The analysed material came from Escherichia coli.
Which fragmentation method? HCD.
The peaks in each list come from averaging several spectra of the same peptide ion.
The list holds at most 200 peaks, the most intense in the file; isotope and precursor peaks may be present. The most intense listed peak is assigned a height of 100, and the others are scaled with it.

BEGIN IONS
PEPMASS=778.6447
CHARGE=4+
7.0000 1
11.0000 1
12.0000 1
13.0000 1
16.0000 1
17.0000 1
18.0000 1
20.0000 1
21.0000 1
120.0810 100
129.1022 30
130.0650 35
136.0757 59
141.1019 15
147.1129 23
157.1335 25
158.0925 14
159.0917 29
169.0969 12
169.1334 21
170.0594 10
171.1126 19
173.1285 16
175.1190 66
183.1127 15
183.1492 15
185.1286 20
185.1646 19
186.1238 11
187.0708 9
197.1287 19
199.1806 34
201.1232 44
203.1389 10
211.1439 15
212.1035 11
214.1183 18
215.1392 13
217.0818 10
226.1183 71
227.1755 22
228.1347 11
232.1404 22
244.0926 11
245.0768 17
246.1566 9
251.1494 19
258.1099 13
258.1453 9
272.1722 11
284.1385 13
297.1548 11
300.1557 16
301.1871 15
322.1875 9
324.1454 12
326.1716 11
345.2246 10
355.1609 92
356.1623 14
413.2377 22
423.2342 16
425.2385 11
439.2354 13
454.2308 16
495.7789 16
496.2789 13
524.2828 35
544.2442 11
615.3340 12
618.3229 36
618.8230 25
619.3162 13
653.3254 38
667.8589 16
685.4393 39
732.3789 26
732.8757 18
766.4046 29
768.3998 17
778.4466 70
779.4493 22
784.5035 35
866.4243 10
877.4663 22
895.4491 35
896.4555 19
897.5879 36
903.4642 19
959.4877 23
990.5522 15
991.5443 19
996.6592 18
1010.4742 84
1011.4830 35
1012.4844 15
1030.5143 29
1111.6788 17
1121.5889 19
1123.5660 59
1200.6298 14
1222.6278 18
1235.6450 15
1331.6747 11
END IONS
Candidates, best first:
- LHKAHY[Nitrosyl]VLMNVEAPQEVIDELETTFR - 0.99
Modifications: nitrosylation on Y6
Chemical formula: C138H215N37O43S
Intensity explained: 37%
Protein: Small ribosomal subunit protein bS6 (rpsF, P02358)
Residues the ladder does not order: L1-H2, K3-L8, M9-A13, P14-E16
Marked peaks: immonium F = 120.0810, internal PQE = 355.1609, y(8) = 1010.4742, y(1) = 175.1190, immonium Y = 136.0757, y(9) = 1123.5660, y(5) = 653.3254, y(8) M+1 = 1011.4830, y(7) = 895.4491, y(4) = 524.2828, y(6) = 766.4046, b(8) = 991.5443, y(7) M+1 = 896.4555, b(2) = 251.1494, y(10) = 1222.6278, b(13)++ = 768.3998, internal PQEV = 454.2308, y(3) = 423.2342, internal VEA = 300.1557, y(8) M+2 = 1012.4844, internal PQE M+1 = 356.1623, y(1)-NH3 = 158.0925, internal APQ = 297.1548, y(2) = 322.1875